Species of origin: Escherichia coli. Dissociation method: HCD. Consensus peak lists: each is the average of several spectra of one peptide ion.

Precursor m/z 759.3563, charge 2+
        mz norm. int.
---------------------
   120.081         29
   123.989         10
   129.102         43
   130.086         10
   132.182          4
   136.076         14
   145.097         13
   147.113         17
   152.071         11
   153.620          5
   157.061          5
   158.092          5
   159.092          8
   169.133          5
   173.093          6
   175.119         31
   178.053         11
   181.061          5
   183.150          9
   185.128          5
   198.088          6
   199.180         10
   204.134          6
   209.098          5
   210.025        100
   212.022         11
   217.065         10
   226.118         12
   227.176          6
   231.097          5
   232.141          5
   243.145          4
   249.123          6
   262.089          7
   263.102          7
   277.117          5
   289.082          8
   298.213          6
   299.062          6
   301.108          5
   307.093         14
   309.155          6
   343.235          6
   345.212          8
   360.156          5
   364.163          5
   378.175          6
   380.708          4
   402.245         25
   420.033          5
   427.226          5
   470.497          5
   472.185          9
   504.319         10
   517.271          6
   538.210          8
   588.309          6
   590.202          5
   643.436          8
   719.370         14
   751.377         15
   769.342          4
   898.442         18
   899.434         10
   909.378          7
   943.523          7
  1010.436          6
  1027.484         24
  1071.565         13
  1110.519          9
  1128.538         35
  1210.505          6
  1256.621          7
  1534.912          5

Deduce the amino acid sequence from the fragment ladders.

Precursor: m/z 759.3563; charge: 2+; neutral mass: 1516.698 Da.

We read the y series from the C-terminus, starting from water plus a proton (19.018):
y1 175.119: +156.101 = R
y3 402.245: +227.126 = possibly A + R, or L/I + N, or Q + V (order not shown)
y4 517.271: +115.026 = D
y5 588.309: +71.038 = A
y6 751.377: +163.068 = Y
y7 898.442: +147.065 = F
y8 1027.484: +129.042 = E
y9 1128.538: +101.054 = T
y10 1256.621: +128.083 = K
Last y ion to MH+: 261.08 = possibly M(+15.99) + N (order not shown)

Putting the steps together: [261.08]KTEFYAD[227.126]R. This is not a full sequence.

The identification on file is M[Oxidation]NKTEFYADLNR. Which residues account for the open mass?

- M[Oxidation]N: calculated 261.078, observed 261.08
- LN: calculated 227.127, observed 227.126
The whole peptide comes to 1516.698 Da, against 1516.698 measured.

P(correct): 0.99
Fragment ions: y1 175.12, y3 402.25, y4 517.27, y5 588.31, y6 751.38, y7 898.44, y8 1027.48, y9 1128.54, y10 1256.62, b2 262.09, y1-NH3 158.09, y8-NH3 1010.44, y9-H2O 1110.52, b2-CH4SO 198.09, b4-CH4SO 427.23, imm. F 120.08, imm. Y 136.08, y7 13C 899.43